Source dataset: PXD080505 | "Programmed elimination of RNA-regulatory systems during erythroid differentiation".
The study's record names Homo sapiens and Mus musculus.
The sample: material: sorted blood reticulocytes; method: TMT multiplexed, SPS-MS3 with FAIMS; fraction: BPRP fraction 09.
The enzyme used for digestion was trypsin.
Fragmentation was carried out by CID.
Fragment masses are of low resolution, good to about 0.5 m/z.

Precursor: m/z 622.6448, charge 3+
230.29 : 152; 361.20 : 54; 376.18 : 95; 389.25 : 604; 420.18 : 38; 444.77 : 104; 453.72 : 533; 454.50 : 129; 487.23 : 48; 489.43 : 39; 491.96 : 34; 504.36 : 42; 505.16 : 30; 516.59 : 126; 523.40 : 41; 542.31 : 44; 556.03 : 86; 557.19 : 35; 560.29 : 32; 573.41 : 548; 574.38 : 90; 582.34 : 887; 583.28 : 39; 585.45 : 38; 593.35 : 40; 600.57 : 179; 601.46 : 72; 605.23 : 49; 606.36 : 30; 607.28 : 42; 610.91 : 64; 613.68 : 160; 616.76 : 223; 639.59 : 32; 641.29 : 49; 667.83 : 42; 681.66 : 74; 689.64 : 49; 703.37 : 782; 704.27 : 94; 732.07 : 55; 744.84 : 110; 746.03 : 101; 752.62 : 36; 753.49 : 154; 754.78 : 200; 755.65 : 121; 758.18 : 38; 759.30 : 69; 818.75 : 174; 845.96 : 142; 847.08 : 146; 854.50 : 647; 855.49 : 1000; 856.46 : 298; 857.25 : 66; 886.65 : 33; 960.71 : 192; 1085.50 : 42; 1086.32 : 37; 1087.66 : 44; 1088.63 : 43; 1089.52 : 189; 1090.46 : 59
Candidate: (tmt)-MQVDQEEGGHQK(tmt), carrying a sodium ion in place of a proton (+21.982 Da) at an undetermined site
Estimated confidence: good
Lower-ranked matches: none
Protein's organism: Mus musculus
Measured neutral mass: 1864.913 Da
Marked peaks: 453.72 -> y6^2+; 489.43 -> b2; 504.36 -> y2; 573.41 -> y8-H2O^2+; 582.34 -> y8^2+; 613.68 -> b9^2+; 616.76 -> precursor-H2O^3+; 689.64 -> y10^2+; 703.37 -> b4; 704.27 -> b4 iso1; 753.49 -> y11^2+; 960.71 -> b6